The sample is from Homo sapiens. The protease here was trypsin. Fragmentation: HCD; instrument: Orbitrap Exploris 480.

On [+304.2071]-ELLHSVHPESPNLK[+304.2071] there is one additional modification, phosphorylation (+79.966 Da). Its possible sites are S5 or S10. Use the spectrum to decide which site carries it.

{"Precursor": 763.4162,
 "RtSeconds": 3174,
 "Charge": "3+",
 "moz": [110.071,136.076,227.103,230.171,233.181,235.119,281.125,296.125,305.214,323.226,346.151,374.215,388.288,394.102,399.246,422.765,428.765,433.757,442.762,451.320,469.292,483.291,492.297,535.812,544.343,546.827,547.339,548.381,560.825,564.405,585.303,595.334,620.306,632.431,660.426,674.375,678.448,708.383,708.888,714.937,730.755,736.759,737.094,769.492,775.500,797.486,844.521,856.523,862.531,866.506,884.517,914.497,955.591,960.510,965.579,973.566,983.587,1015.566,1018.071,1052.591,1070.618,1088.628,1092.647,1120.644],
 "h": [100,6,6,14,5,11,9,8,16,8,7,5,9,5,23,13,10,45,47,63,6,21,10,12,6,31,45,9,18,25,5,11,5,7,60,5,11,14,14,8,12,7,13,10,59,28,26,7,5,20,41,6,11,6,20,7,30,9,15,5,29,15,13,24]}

site: S10 | peptide: [+304.2071]-ELLHSVHPES[+79.9663]PNLK[+304.2071]. S10, not S5, is consistent with b5++ at 442.762, b5 at 884.517 and b6 at 983.587.

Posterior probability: 99%
Fragment ions: imm(H) at 110.071, PE internal at 227.103, HP internal at 235.119, cleaved tag at 305.214, PES[+79.9663] internal at 394.102, b4++ at 399.246, y5-H3PO4++ at 422.765, b5-H2O++ at 433.757, b5++ at 442.762, y1 at 451.320, b6-H2O++ at 483.291, b6++ at 492.297, y7-H3PO4++ at 535.812, b2 at 547.339, b7++ at 560.825, y2 at 564.405, a3 at 632.431, b3 at 660.426, y3 at 678.448, b10-H3PO4++ at 708.383, b10-H3PO4++ M+1 at 708.888, precursor-H3PO4+++ at 730.755, a4 at 769.492, y4 at 775.500, b4 at 797.486, y5-H3PO4 at 844.521, a5 at 856.523, b5-H2O at 866.506, b5 at 884.517, a6 at 955.591, b6-H2O at 965.579, y6-H3PO4 at 973.566, b6 at 983.587, y7-H3PO4 at 1070.618, a7 at 1092.647, b7 at 1120.644